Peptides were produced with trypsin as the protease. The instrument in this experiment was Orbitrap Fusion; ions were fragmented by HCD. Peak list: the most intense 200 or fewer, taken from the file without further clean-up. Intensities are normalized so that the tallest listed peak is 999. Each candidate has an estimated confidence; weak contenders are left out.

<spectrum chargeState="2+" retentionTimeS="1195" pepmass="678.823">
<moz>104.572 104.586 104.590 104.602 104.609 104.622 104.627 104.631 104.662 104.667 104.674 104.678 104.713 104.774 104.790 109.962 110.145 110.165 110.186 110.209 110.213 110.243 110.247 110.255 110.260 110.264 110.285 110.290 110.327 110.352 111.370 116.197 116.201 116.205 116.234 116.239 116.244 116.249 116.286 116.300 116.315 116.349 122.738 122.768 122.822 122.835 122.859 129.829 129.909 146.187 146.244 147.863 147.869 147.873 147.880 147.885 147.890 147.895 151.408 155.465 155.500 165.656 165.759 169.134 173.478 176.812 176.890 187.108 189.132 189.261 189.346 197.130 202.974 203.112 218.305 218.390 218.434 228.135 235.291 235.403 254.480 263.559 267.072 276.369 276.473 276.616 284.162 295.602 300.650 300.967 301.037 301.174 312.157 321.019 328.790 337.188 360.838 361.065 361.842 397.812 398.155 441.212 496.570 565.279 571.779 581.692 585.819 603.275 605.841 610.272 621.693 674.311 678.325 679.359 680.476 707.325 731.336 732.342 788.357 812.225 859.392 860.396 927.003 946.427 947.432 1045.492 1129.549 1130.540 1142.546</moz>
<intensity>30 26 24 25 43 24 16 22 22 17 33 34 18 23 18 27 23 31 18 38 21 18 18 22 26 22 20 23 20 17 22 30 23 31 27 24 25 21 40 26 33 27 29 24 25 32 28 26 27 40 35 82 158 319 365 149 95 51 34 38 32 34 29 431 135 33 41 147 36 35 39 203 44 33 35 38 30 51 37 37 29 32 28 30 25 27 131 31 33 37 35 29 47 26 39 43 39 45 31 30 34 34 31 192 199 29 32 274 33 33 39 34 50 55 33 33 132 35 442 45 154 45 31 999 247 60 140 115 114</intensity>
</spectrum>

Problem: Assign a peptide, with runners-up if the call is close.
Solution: DVPVSAGGAPDESR (99%)

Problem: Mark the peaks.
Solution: 603.275 y5, 674.311 y6, 731.336 y7, 788.357 y8, 859.392 y9, 946.427 y10, 1045.492 y11, 1142.546 y12, 571.779 y12 2+, 312.157 b3, 187.108 a2, 284.162 a3, 732.342 y7 isotope, 860.396 y9 isotope, 947.432 y10 isotope

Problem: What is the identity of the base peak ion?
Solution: Peak m/z 946.427 -> y10: the last 10 residues (SAGGAPDESR), charge 1+.